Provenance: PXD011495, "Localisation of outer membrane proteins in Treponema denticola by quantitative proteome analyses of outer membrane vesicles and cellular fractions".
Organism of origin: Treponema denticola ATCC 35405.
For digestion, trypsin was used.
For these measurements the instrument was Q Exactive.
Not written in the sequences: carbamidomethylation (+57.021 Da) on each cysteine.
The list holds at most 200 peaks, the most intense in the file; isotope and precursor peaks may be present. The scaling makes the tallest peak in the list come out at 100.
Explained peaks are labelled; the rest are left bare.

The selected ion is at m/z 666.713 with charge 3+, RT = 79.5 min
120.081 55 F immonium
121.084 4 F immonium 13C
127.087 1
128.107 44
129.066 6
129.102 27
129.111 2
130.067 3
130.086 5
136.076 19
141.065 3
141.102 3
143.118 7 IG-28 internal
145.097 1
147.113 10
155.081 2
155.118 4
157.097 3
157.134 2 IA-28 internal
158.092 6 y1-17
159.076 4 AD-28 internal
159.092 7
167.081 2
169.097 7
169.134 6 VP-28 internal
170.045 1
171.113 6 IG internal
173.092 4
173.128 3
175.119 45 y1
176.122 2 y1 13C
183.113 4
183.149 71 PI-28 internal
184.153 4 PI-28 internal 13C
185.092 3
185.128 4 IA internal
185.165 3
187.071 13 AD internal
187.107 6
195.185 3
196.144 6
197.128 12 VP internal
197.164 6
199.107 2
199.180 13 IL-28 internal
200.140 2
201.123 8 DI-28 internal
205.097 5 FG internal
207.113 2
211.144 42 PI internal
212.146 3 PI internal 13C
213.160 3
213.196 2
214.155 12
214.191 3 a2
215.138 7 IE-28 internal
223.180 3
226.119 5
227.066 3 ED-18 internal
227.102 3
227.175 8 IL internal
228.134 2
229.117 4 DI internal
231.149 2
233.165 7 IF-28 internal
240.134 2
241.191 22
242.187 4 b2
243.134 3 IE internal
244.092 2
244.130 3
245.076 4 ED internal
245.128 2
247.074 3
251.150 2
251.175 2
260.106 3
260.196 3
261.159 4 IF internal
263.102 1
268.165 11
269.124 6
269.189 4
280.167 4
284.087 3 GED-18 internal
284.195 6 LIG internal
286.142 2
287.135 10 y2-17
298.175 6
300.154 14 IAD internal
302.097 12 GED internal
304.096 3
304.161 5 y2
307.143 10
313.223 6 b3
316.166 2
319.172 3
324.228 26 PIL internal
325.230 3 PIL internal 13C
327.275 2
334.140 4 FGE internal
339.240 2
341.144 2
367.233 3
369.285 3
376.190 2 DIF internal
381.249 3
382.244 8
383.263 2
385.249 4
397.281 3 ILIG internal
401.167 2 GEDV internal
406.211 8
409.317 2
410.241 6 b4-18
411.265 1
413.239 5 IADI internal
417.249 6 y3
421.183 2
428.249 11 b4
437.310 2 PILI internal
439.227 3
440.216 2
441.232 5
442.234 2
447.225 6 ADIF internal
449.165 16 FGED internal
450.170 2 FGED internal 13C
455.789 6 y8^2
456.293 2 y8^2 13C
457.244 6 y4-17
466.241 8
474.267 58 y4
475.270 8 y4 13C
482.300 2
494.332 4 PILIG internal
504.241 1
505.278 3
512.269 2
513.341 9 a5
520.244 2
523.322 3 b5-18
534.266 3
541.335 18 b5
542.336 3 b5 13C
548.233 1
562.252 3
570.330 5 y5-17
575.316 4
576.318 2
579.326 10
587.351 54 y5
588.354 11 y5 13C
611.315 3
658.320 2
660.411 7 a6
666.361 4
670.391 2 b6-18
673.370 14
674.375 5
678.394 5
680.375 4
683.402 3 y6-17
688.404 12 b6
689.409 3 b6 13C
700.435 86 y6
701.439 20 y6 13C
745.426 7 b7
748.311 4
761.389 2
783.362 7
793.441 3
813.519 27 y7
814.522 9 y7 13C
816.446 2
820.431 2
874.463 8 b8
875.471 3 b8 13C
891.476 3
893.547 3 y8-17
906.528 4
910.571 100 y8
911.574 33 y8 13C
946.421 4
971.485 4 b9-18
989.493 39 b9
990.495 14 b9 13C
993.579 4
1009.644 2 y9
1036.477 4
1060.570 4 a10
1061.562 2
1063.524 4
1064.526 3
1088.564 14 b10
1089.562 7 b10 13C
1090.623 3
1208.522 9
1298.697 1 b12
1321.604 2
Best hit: KIADIFGEDVPILIGIER (prob. 0.99)
Modifications: none; Calculated mass: 1997.1197 Da; Explained intensity: 68%; Protein match: Membrane protein, putative (TDE_0469, Q73QH4); Order not shown by the fragments: K1-I2